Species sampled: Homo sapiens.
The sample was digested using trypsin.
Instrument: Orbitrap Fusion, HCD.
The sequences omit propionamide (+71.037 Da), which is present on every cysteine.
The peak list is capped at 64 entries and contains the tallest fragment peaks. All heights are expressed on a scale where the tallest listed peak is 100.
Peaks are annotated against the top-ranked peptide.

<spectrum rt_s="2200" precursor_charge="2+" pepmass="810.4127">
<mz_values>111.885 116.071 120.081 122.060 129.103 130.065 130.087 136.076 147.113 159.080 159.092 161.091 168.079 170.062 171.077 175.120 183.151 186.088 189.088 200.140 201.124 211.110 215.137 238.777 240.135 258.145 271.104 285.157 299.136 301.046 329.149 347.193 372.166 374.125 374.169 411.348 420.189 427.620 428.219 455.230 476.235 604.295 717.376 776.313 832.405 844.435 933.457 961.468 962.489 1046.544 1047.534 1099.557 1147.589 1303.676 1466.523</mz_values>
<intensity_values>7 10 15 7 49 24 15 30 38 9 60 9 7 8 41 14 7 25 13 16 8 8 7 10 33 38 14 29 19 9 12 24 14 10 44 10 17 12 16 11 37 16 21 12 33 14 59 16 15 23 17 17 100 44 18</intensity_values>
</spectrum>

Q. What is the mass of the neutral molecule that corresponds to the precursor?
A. Multiplying (m/z − 1.00728) by 2 gives a neutral mass of 1618.811 Da.

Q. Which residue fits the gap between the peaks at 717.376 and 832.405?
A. The gap equals 115.029 and corresponds to aspartate (D), which has a residue mass of 115.027.

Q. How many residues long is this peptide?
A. It contains 15 residues.

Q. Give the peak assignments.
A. 147.113: y1, 347.193: y3, 476.235: y4, 604.295: y5, 717.376: y6, 832.405: y7, 933.457: y8, 1046.544: y9, 1147.589: y10, 1303.676: y12, 189.088: b2, 374.169: b4, 129.103: y1-H2O, 130.087: y1-NH3, 258.145: y2-H2O, 171.077: b2-H2O, 299.136: b3-H2O, 455.230: b5-H2O, 161.091: a2, 186.088: int(QG), 201.124: int(VT), 285.157: int(QGV), 329.149: int(QEA)

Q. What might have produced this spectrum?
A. STQGVTLTDLQEAEK
Est. probability: 99%